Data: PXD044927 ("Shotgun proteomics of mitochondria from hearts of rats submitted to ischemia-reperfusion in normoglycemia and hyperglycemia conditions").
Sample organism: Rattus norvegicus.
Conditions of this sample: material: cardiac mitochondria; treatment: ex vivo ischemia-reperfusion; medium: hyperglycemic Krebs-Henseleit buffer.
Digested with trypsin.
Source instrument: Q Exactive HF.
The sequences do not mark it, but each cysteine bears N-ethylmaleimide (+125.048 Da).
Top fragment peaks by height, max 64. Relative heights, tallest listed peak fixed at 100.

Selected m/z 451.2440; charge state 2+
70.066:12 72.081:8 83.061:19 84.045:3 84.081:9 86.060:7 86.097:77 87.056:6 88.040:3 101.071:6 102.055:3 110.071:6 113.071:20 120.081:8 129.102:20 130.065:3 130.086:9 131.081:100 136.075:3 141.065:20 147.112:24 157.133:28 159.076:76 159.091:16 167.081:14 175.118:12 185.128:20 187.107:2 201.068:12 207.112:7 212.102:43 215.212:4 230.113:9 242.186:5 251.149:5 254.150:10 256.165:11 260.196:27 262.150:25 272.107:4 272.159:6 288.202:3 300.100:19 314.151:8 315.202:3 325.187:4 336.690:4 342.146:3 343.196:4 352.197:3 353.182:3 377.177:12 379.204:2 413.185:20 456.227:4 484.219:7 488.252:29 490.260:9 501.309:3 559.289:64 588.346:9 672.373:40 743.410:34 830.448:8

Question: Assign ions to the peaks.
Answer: 84.08 is imm K-NH3, 86.10 is imm L/I, 129.10 is y1-H2O, 130.09 is y1-NH3, 131.08 is a2, 141.07 is b2-H2O, 147.11 is y1, 157.13 is internal AL-CO, 159.08 is b2, 185.13 is internal AL, 212.10 is b3-H2O, 230.11 is b3, 242.19 is y2-H2O, 254.15 is internal SAL-H2O, 256.17 is internal ALA, 260.20 is y2, 272.11 is internal AC-CO, 272.16 is internal SAL, 300.10 is internal AC, 314.15 is internal CL-CO, 315.20 is a4, 325.19 is b4-H2O, 336.69 is y5++, 342.15 is internal CL, 343.20 is b4, 413.19 is internal LAC, 484.22 is internal ALAC, 488.25 is y3, 559.29 is y4, 672.37 is y5, 743.41 is y6, 830.45 is y7

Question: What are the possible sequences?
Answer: ASALACLK
Confidence in the match: 0.99

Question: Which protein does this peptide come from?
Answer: Dihydrolipoyllysine-residue acetyltransferase component of pyruvate dehydrogenase complex, mitochondrial (Dlat, P08461), residues 468 to 475.

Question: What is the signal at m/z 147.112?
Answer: The peak at m/z 147.112 is y1: the last residue (K), charge 1+.

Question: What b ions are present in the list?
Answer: b2, b3 and b4.